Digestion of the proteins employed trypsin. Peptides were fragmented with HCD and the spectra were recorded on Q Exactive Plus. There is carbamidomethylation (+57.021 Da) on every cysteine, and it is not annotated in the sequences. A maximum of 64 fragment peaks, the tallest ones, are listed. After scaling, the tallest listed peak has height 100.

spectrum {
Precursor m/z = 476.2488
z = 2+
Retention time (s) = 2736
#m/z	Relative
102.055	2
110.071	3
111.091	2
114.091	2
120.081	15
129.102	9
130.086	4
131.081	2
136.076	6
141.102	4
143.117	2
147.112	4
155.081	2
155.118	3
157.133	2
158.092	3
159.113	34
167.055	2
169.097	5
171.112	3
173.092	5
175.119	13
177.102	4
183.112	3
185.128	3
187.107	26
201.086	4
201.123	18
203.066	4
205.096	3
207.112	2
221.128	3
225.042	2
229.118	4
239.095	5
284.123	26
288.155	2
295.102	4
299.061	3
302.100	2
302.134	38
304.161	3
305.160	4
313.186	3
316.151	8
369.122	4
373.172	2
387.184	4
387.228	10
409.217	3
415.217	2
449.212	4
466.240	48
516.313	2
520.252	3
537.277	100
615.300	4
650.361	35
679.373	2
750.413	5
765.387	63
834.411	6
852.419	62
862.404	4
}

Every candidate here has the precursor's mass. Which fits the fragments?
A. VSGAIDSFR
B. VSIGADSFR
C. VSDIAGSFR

Candidate C.

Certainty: high
Assignments: imm. F 120.081 | internal IA-CO 157.133 | y1-NH3 158.092 | a2 159.113 | b2-H2O 169.097 | y1 175.119 | internal IA 185.128 | b2 187.107 | internal DI-CO 201.123 | internal SD 203.066 | internal DI 229.118 | b3-H2O 284.123 | b3 302.134 | y2-NH3 305.160 | internal SDI 316.151 | internal SDIA 387.184 | y3 409.217 | b4 415.217 | y4-NH3 449.212 | y4 466.240 | y5-NH3 520.252 | y5 537.277 | y6 650.361 | y7 765.387 | y8-H2O 834.411 | y8 852.419